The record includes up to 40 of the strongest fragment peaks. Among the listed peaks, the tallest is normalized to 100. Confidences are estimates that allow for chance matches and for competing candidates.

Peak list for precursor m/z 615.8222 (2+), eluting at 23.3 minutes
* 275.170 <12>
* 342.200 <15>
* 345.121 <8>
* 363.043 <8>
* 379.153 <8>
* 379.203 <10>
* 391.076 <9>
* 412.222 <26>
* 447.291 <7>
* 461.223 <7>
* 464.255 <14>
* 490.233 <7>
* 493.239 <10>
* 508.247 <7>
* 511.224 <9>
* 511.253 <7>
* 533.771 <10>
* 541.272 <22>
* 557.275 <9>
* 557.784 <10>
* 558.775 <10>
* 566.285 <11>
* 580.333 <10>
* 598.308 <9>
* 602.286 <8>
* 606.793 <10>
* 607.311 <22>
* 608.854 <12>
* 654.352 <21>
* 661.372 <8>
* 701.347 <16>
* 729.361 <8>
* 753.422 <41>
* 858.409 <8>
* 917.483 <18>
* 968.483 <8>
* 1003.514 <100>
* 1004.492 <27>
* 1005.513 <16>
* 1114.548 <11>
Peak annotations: 275.170 = y2 | 342.200 = int VLE | 412.222 = y3 | 508.247 = int LEHQ | 533.771 = b9-H2O++ | 541.272 = y4 | 557.275 = y9-H2O++ | 557.784 = y9-NH3++ | 566.285 = y9++ | 607.311 = precursor-NH3++ | 654.352 = y5 | 753.422 = y6 | 1003.514 = y8 | 1114.548 = y9-NH3
Peptide matches:
- VQSYVLEHQK, 99%
Theoretical neutral mass: 1229.6404 Da; Mass error: -8.6 ppm; Share of listed intensity explained: 54%

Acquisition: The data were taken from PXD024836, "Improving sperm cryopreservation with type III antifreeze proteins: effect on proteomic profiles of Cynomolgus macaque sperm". Conditions of this sample: organism: Macaca fascicularis; material: sperm. The digesting enzyme was trypsin. Data acquired on timsTOF Pro.